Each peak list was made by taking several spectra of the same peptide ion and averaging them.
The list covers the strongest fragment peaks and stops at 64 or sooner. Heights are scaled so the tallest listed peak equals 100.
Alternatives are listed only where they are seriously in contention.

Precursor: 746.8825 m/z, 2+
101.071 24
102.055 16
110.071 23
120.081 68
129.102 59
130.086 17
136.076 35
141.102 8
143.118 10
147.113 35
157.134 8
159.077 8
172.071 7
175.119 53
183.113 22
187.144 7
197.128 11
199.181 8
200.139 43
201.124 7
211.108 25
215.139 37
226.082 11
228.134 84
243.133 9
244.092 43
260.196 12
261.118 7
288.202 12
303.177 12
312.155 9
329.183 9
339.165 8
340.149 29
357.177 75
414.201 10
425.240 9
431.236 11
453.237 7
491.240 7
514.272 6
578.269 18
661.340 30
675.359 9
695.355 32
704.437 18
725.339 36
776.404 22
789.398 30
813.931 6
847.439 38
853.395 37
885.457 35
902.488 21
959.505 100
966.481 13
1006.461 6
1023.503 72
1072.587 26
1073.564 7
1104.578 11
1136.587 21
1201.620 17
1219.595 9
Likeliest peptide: LNELGLQFM[+15.9949]QGAR - 99%
Share of listed intensity explained: 66%
Cleavages seen: 10 of 12
Organism: Escherichia coli
Order not fixed by the main ion series: L1-N2, G11-A12
Marked peaks: 101.07 -> immonium Q; 102.06 -> immonium E; 120.08 -> immonium F; 175.12 -> y1+; 200.14 -> a2+; 211.11 -> b2-NH3+; 215.14 -> int. EL-CO; 226.08 -> int. NE-H2O; 228.13 -> b2+; 243.13 -> int. EL; 244.09 -> int. NE; 303.18 -> y3+; 329.18 -> a3+; 339.17 -> b3-H2O+; 340.15 -> b3-NH3+; 357.18 -> b3+; 414.20 -> int. NELG; 431.24 -> y4+; 453.24 -> b4-NH3+; 514.27 -> y5-CH4SO+; 578.27 -> y5+; 661.34 -> y6-CH4SO+; 725.34 -> y6+; 789.40 -> y7-CH4SO+; 853.40 -> y7+; 902.49 -> y8-CH4SO+; 959.51 -> y9-CH4SO+; 966.48 -> y8+; 1023.50 -> y9+; 1072.59 -> y10-CH4SO+; 1136.59 -> y10+; 1201.62 -> y11-CH4SO+

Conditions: The sample was sourced from Escherichia coli. The fragmentation method was HCD.